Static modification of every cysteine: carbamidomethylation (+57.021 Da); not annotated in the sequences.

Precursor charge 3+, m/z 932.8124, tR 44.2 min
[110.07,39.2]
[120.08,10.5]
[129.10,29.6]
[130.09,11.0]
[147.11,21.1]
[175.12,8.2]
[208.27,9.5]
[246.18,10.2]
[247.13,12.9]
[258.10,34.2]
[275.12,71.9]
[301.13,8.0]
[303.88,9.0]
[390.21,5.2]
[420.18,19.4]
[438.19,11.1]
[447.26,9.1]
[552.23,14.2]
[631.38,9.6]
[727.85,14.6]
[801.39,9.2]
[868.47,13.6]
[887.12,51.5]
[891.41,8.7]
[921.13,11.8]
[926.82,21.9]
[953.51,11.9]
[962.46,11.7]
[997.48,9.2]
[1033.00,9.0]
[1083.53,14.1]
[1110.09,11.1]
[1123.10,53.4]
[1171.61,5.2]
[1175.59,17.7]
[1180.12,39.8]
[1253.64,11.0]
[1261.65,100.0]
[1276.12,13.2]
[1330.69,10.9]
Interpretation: HHYNPLESASFRQNQLAATLASNVK [highly likely, 90%]
PTMs: none | Precursor error: +1.8 ppm | Share of listed intensity explained: 77% | Backbone bonds with an ion: 11 of 24 | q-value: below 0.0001 | Protein match: Nebulette (NEBL, O76041) | Residues the ladder does not order: P5-E7, S8-A17, L20-A21, S22-N23
Fragment annotation:
147.11 y1 +K
246.18 y2 +V
447.26 y4 +SN
631.38 y6 +LA
953.51 y18(2+)
1123.10 y21(2+) +PLE
1180.12 y22(2+) +N
1261.65 y23(2+) +Y
887.12 y24(3+) +H
275.12 b2 +HH
438.19 b3 +Y
552.23 b4 +N
891.41 b7 +PLE
997.48 b17(2+)
1033.00 b18(2+) +A
1083.53 b19(2+) +T
1175.59 b21(2+) +LA
1276.12 b23(2+) +SN
129.10 y1-H2O
130.09 y1-NH3
1171.61 y22-NH3(2+)
420.18 b3-H2O
247.13 a2
301.13 internal HY
110.07 imm. H
120.08 imm. F

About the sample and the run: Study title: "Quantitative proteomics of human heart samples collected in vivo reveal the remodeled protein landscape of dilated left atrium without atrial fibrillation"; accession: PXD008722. Organism: Homo sapiens. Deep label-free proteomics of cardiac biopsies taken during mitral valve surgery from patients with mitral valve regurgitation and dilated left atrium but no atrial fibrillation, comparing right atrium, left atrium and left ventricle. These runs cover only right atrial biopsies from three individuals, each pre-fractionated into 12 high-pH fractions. Experimental condition: material: right atrium biopsy; clinical group: mitral valve regurgitation; fraction: 5. Peptides were generated by digestion with trypsin. MS instrument: Q Exactive | fragmentation: HCD.